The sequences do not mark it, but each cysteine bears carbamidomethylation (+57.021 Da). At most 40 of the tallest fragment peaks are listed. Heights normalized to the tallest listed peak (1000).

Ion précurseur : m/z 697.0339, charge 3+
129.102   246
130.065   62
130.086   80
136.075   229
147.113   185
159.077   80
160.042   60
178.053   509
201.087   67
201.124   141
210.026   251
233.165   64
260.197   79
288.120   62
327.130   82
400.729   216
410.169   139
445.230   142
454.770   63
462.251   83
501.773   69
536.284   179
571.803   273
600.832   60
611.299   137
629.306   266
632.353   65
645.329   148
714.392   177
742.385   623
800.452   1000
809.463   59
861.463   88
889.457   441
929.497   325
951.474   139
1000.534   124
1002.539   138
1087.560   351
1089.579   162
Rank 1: RNEQTIFLSAEPNDTILK (prob. 99%)
Monoisotopic mass: 2088.0851 Da
Mass error: -2.5 ppm
Backbone bonds with an ion: 9 of 17
Organism: Dictyostelium discoideum
Observed mass: 2088.080 Da
Order not fixed by the main ion series: R1-T5, P12-I16
Peaks accounted for: {"y7": 800.452, "b6": 742.385, "b7": 889.457, "y10": 1087.560, "y8": 929.497, "b10-H2O^2": 571.803, "b5": 629.306, "y1-H2O": 129.102, "y7^2": 400.729, "y1": 147.113, "b9-H2O^2": 536.284, "a6": 714.392, "b9": 1089.579, "b11^2": 645.329, "b7^2": 445.230, "LS internal": 201.124, "b8": 1002.539, "y9": 1000.534, "a7": 861.463, "PND internal": 327.130, "y1-NH3": 130.086, "SA internal": 159.077, "y2": 260.197, "b8^2": 501.773, "AE internal": 201.087, "SAE internal": 288.120, "y11^2": 600.832}

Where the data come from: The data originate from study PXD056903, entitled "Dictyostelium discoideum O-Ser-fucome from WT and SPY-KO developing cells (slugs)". Material from Dictyostelium discoideum was analysed. Recorded for this sample: strain: AX3; genotype: wild type; treatment: immunoprecipitation with anti-O-Ser-fucose antibody; extract: anti-FOS immunoprecipitate. The proteins were cleaved with trypsin. Acquisition details: instrument Q Exactive Plus, fragmentation HCD.